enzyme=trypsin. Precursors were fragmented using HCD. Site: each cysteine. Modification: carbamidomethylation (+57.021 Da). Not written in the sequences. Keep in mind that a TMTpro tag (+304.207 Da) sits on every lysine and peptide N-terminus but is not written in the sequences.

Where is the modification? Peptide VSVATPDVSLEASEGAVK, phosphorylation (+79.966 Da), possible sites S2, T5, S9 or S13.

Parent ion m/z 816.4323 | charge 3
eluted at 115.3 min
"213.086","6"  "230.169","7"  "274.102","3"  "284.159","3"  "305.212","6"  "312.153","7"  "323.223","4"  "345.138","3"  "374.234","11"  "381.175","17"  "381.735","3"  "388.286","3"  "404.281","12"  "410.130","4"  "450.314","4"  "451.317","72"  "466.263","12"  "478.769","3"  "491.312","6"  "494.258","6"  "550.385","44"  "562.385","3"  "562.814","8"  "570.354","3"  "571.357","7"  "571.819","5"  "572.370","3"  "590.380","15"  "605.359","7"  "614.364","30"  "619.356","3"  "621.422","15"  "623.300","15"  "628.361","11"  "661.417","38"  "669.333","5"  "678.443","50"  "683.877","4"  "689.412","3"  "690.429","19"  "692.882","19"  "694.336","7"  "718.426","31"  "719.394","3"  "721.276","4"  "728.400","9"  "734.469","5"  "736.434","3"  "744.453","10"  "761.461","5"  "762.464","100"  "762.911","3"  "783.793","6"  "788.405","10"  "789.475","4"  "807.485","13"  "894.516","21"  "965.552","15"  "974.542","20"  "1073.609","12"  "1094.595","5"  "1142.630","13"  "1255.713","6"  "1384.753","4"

The position is S9, as in VSVATPDVS[Phospho]LEASEGAVK. b5 at 762.464, b7 at 974.542 and b8 at 1073.609: consistent with S9, not with T5. Evidence: y6 at 894.516, y7 at 965.552 and y8 at 1094.595. Fits S9. Does not fit S13. When tested against b3 at 590.380, b5 at 762.464 and b7 at 974.542, the placement at S9 holds and the placement at S2 does not.

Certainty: secure, 99%
Peak identities: 213.09 [int(PD)], 274.10 [int(SEG)], 305.21 [whole tag], 312.15 [int(PDV)], 345.14 [int(ASEG)], 404.28 [b1], 410.13 [int(S[Phospho]LE)], 451.32 [y1], 491.31 [b2], 550.39 [y2], 562.39 [a3], 572.37 [b3-H2O], 590.38 [b3], 621.42 [y3], 661.42 [b4], 678.44 [y4], 721.28 [int(PDVS[Phospho]LE)], 734.47 [a5], 744.45 [b5-H2O], 762.46 [b5], 789.48 [y5-H2O], 807.49 [y5], 894.52 [y6], 965.55 [y7], 974.54 [b7], 1073.61 [b8], 1094.60 [y8], 1142.63 [b9-H3PO4], 1255.71 [b10-H3PO4], 1384.75 [b11-H3PO4]